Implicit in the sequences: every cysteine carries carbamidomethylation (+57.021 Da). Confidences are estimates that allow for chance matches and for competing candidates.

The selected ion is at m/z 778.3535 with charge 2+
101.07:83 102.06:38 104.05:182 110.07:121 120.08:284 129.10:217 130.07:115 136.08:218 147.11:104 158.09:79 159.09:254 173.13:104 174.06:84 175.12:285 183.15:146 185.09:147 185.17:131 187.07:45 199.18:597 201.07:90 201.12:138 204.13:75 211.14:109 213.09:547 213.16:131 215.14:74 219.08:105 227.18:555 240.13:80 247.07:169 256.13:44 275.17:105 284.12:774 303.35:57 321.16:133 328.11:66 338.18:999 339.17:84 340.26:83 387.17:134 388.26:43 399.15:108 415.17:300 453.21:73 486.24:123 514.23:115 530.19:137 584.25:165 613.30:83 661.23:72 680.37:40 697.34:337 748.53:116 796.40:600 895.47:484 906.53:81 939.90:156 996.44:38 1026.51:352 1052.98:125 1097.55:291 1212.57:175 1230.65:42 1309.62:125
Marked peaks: y_1 +R (175.12), y_2 +Y (338.18), y_3 +D (453.21), y_4 +M (584.25), y_5 +L (697.34), y_6 +V (796.40), y_7 +V (895.47), y_8 +M (1026.51), y_9 +A (1097.55), y_10 +D (1212.57), y_11 +P (1309.62), b_2 +MD (247.07), b_5 +PDA (530.19), b_6 +M (661.23), y_1-NH3 (158.09), y_2-NH3 (321.16), a_2 (219.08), internal-DP-CO (185.09), internal-VL-CO (185.17), internal-DA (187.07), internal-DP (213.09), internal-VL (213.16), internal-PDA (284.12), internal-DPD (328.11), internal-DPDA (399.15), internal-PDAM (415.17), internal-PDAMV (514.23), internal-PDAMVV (613.30), imm(M) (104.05), imm(Y) (136.08)
Candidate: MDPDAMVVLMDYR - 99%
Mods: none
Molecular formula: C66H106N16O21S3
Calculated monoisotopic mass: 1554.6881 Da
Matched intensity: 62%
Cleavages seen: 11 of 12
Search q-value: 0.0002
Observed mass: 1554.692 Da
Residues whose order the peaks leave open: M1-D2
Probable co-eluting peptide: SGDNFQLLYELAGK, charge 2, m/z 777.90; its peaks: y_1 (147.11), y_2 (204.13), y_3 (275.17), y_4 (388.26), y_6 (680.37), y_8 (906.53)

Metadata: The material is from Macrostomum lignano. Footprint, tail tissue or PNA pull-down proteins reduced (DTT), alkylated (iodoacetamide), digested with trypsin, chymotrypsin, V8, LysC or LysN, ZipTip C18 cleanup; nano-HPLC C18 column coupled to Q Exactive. Sample details: strain: DV1; material: tail tissue; extract: deglycosylated. Digestion protease: trypsin. The spectra come from Q Exactive, and fragmentation was by HCD.